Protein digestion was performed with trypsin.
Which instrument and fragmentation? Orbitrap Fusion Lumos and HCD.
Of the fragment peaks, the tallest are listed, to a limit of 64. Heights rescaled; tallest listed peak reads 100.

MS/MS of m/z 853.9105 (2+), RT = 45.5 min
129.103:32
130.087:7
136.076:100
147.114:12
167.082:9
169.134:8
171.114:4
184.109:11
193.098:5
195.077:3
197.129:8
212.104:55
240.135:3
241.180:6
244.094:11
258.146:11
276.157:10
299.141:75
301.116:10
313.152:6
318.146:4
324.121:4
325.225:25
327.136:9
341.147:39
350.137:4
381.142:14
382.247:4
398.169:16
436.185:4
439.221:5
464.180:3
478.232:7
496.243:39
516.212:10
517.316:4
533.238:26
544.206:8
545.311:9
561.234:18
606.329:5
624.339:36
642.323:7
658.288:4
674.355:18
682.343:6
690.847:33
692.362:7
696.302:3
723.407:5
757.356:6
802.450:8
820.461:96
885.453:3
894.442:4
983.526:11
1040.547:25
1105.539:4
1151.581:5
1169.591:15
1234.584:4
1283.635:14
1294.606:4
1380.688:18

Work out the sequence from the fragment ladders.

The 2+ precursor at m/z 853.9105 corresponds to a neutral mass of 1705.806 Da.

y ions, from the C-terminus, starting at water plus a proton (19.018):
y1 147.114: +128.096 = K
y2 276.157: +129.043 = E
y3 439.221: +163.064 = Y
y4 496.243: +57.022 = G
y5 624.339: +128.096 = K
y6 723.407: +99.068 = V
y7 820.461: +97.054 = P
y8 983.526: +163.065 = Y
y9 1040.547: +57.021 = G
y10 1169.591: +129.044 = E
y11 1283.635: +114.044 = N
y12 1380.688: +97.053 = P
Gap from the last y ion to MH+: 326.13 = a mass that would fit Y + Y

Partial sequence: <326.13>PNEGYPVKGYEK.

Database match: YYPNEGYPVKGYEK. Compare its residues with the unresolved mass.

- YY: calculated 326.127, observed 326.13
Calculated mass 1705.799 Da; observed 1705.806 Da.

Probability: 99%
Assignments:
y1-H2O: 129.103
y1-NH3: 130.087
Y immonium: 136.076
y1: 147.114
internal-PV-CO: 169.134
internal-PN-CO: 184.109
internal-PV: 197.129
internal-PN: 212.104
internal-NE: 244.094
y2-H2O: 258.146
y2: 276.157
a2: 299.141
internal-NEG: 301.116
internal-GYP: 318.146
internal-PVK: 325.225
b2: 327.136
internal-PNE: 341.147
internal-EGY: 350.137
internal-PVKG: 382.247
internal-PNEG: 398.169
y3: 439.221
internal-NEGY: 464.180
y4-H2O: 478.232
y4: 496.243
internal-PVKGY: 545.311
internal-PNEGY: 561.234
y5-H2O: 606.329
y5: 624.339
y11²⁺: 642.323
internal-PNEGYP: 658.288
internal-PVKGYE: 674.355
y12²⁺: 690.847
y6: 723.407
y7-H2O: 802.450
y7: 820.461
y8: 983.526
y9: 1040.547
y10-H2O: 1151.581
y10: 1169.591
y11: 1283.635
y12: 1380.688